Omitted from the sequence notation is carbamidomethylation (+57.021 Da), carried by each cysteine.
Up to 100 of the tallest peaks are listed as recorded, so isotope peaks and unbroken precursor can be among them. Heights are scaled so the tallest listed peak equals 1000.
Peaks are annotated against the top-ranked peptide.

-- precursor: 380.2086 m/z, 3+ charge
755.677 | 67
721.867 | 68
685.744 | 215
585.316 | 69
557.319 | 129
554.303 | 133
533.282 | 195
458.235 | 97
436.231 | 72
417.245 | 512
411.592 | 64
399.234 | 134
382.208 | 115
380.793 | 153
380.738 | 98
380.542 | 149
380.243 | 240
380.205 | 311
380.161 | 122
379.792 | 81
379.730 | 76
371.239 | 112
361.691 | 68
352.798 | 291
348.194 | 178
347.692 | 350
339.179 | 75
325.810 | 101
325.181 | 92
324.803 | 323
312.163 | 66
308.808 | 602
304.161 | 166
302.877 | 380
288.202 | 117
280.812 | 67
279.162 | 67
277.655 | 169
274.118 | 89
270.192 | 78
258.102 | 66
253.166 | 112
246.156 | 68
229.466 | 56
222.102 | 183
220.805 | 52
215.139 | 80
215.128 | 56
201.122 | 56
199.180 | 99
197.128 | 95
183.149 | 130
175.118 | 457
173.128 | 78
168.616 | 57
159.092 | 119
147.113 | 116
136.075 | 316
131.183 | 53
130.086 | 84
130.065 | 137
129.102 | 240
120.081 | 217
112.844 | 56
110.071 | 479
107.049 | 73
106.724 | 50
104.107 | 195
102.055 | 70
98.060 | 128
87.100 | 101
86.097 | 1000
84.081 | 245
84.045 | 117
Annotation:
imm(E-H2O): 84.045
imm(L/I): 86.097
imm(L/I) M+1: 87.100
imm(E): 102.055
imm(H): 110.071
imm(W): 159.092
y1: 175.118
b2-NH3: 253.166
b2: 270.192
y4(2+): 277.655
y2: 304.161
b5(2+): 361.691
a3: 371.239
precursor(3+): 380.205
precursor(3+) M+1: 380.542
b3-NH3: 382.208
b3: 399.234
y3: 417.245
y4: 554.303
a4: 557.319
b4: 585.316
Shortlist:
  LREWHLER (almost certain, 99%)
Formula: C51H79N17O13
Monoisotopic mass: 1137.6043 Da
Matched intensity: 39%
Backbone bonds with an ion: 6 of 7
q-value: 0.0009
Source protein: Small ribosomal subunit protein mS27 (Mrps27, Q8BK72)
Neutral mass: 1137.604 Da
Residues whose order the peaks leave open: L1-R2

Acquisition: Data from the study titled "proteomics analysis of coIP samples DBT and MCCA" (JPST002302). The origin of the sample is Mus musculus. Sample conditions: treatment: IgG control pull-down. enzyme=trypsin. MS/MS on Q Exactive, fragmentation by HCD.